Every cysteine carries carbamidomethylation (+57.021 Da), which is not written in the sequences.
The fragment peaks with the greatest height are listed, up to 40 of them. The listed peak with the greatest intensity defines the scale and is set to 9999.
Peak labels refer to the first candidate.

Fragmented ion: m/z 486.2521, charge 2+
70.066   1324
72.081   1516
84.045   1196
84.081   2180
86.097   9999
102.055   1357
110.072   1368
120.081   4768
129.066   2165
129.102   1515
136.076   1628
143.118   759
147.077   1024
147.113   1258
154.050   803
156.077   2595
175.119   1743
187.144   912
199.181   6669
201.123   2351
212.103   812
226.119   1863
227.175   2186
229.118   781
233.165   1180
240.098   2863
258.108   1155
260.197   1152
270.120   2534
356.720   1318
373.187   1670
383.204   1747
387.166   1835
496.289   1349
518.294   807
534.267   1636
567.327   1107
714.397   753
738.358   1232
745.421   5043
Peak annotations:
156.077,y1
270.120,y2
383.204,y3
496.289,y4
567.327,y5
714.397,y6
258.108,b2
240.098,b2-H2O
387.166,b3-H2O
102.055,a1
199.181,int(LL-CO)
227.175,int(LL)
84.045,immonium E-H2O
86.097,immonium L/I
110.072,immonium H
120.081,immonium F
Assignment: EQFALLNH
Probability: 0.99
Modifications: none; Monoisotopic mass: 970.4872 Da; Precursor error: +2.5 ppm; Backbone bonds with an ion: 6 of 7; From protein: Methylthioribose-1-phosphate isomerase (PSYICH_LOCUS11207, A0A9P0D2R9); Observed mass: 970.490 Da

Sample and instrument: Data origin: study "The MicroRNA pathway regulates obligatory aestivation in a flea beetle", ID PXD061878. Sample organism: Psylliodes chrysocephalus. Experimental condition: material: whole body, adult females (pool of 4). Proteins were cut into peptides with trypsin. Measured on Q Exactive (HCD).